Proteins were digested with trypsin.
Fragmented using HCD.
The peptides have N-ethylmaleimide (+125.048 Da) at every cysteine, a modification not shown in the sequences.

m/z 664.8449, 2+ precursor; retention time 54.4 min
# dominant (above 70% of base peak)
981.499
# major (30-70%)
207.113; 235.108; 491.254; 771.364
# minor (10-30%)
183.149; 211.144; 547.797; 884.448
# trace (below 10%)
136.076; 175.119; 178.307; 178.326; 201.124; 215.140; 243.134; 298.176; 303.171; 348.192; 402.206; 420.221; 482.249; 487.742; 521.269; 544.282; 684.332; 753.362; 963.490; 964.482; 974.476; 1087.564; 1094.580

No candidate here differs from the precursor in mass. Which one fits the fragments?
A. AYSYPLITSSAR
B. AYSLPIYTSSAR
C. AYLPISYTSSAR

The answer is C.

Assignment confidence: 0.99
Fragment assignments:
136.076,Imm-Y
175.119,y1
183.149,internal LP-CO
201.124,internal IS
207.113,a2
211.144,internal LP
235.108,b2
298.176,internal PIS
348.192,b3
402.206,y4-H2O
420.221,y4
482.249,y9-H2O++
491.254,y9++
521.269,y5
547.797,y10++
684.332,y6
771.364,y7
884.448,y8
963.490,y9-H2O
964.482,y9-NH3
981.499,y9
1094.580,y10